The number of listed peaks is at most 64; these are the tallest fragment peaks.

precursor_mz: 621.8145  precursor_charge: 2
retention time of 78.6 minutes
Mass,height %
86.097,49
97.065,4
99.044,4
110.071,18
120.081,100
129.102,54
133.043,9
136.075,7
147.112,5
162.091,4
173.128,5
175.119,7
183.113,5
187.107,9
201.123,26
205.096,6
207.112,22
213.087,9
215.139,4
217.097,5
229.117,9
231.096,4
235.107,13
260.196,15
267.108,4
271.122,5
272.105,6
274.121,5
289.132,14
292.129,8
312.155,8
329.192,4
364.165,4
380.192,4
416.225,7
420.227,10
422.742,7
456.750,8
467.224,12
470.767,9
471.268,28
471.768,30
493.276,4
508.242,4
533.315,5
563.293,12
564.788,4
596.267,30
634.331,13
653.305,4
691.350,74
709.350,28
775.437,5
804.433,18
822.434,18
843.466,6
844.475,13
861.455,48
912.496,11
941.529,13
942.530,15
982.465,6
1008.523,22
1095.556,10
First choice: FSFGLGAFSGPR
Match probability: 0.99
Formula: C59H83N15O15 | Calculated monoisotopic mass: 1241.6193 Da | Mass error: -3.9 ppm | Backbone bonds with an ion: 10 of 11 | Protein's organism: Homo sapiens | Measured neutral mass: 1241.614 Da | Stretches of unproven order: G10-P11
Peak identities:
y1 175.119
y3 329.192
y4 416.225
y5 563.293
y6 634.331
y7 691.350
y8 804.433
y9 861.455
y10 1008.523
y11 1095.556
b2 235.107
b2-H2O 217.097
b3-H2O 364.165
a2 207.112
int. FG 205.096
int. SFG 292.129
immonium L/I 86.097
immonium F 120.081

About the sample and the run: The biological source of the sample is Homo sapiens. The sample: material: lung tissue; clinical group: lung adenocarcinoma tumor; method: nanoLC-MS/MS, Q Exactive Plus, data-dependent, label-free. These are HCD spectra.